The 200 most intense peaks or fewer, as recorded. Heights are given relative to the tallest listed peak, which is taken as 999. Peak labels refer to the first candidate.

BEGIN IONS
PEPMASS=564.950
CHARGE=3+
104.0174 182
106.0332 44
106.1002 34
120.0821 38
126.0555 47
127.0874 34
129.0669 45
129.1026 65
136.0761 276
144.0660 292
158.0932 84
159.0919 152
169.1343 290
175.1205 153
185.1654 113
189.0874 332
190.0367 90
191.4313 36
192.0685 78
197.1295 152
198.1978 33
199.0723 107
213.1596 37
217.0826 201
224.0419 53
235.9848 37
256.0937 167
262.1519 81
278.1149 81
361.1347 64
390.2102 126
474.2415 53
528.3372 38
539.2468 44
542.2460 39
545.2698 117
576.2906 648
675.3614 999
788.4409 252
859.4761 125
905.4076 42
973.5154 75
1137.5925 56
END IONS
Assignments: y1 +R (175.1205), y2 +S (262.1519), y3 +Q (390.2102), y4 +W (576.2906), y5 +V (675.3614), y6 +I (788.4409), y7 +A (859.4761), y8 +N (973.5154), b2 +DT (217.0826), b4 +GS (361.1347), b9 (905.4076), y1-NH3 (158.0932), b2-H2O (199.0723), b3-H2O (256.0937), b6-H2O (539.2468), a2 (189.0874), int. PV-CO (169.1343), int. IV-CO (185.1654), int. PV (197.1295), int. IV (213.1596), int. YN (278.1149), int. PVYNA (545.2698), immonium Y (136.0761), immonium W (159.0919)
Plausible peptides:
1. DTGSPVYNAIVWQSR, probability 0.99
Modifications: none; Formula: C75H113N21O24; Explained intensity: 78%; Cleavages seen: 10 of 14; Taxon: Bacillus subtilis; Measured neutral mass: 1691.828 Da

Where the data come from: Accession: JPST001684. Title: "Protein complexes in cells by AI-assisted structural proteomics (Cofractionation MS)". Derived from Bacillus subtilis subsp. subtilis str. 168. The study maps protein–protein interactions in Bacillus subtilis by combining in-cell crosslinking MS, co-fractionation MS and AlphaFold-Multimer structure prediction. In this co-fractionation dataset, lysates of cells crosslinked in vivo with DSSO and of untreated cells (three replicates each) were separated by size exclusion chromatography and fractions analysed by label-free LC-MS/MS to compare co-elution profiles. Recorded for this sample: strain: 168. Proteolysis was carried out with trypsin. The mass spectrometer was Q Exactive.